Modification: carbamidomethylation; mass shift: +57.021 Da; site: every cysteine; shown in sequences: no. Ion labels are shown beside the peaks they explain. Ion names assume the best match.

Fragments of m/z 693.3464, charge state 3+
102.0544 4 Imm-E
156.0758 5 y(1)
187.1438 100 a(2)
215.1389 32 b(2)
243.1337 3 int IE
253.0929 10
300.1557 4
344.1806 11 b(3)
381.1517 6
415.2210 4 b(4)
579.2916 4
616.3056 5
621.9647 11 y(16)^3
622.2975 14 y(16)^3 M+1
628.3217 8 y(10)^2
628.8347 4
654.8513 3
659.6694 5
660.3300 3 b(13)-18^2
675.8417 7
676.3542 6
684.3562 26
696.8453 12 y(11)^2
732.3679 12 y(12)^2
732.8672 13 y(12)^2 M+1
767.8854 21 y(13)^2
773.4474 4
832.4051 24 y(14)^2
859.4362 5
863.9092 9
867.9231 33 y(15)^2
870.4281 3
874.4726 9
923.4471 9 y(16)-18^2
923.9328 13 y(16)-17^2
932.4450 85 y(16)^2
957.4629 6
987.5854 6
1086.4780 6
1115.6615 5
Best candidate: TIEAEAAHGTVTRHYREH
Conf.: very likely, 90%
Elemental formula: C88H136N30O29 | Monoisotopic mass: 2077.0089 Da | Precursor neutral mass: 2077.017 Da | Order not shown by the fragments: T1-I2, G9-E17

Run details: The analysed material came from Homo sapiens. Precursors were fragmented using HCD.